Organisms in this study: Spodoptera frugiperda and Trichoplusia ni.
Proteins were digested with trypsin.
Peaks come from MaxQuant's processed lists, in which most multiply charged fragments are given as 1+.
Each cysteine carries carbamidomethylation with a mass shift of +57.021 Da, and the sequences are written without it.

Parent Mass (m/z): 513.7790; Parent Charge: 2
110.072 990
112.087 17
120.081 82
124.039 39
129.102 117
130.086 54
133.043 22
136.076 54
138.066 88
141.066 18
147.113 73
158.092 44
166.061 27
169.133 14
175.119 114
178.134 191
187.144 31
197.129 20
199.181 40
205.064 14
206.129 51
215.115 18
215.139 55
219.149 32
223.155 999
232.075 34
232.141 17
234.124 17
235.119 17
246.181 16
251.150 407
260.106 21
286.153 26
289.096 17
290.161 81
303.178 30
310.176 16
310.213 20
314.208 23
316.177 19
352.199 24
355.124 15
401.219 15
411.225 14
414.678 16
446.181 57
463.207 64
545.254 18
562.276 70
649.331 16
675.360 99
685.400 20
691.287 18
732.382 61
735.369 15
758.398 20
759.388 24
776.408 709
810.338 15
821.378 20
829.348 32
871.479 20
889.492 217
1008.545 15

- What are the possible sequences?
  HITLVCAGR
Chance of being right: 99%

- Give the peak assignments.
  110.072 = Imm-H; 112.087 = Imm-R-NH3; 133.043 = Imm-C(cam); 158.092 = y1-NH3; 175.119 = y1; 187.144 = int(IT-CO); 197.129 = int(IT-H2O); 215.115 = y2-NH3; 215.139 = int(IT); 223.155 = a2; 232.075 = int(CA); 232.141 = y2; 251.150 = b2; 260.106 = int(VC); 286.153 = y3-NH3; 289.096 = int(CAG); 303.178 = y3; 314.208 = int(TLV); 352.199 = b3; 446.181 = y4-NH3; 463.207 = y4; 545.254 = y5-NH3; 562.276 = y5; 675.360 = y6; 758.398 = y7-H2O; 759.388 = y7-NH3; 776.408 = y7; 871.479 = y8-H2O; 889.492 = y8

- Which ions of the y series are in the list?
  y1, y2, y3, y4, y5, y6, y7 and y8.

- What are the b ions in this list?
  b2 and b3.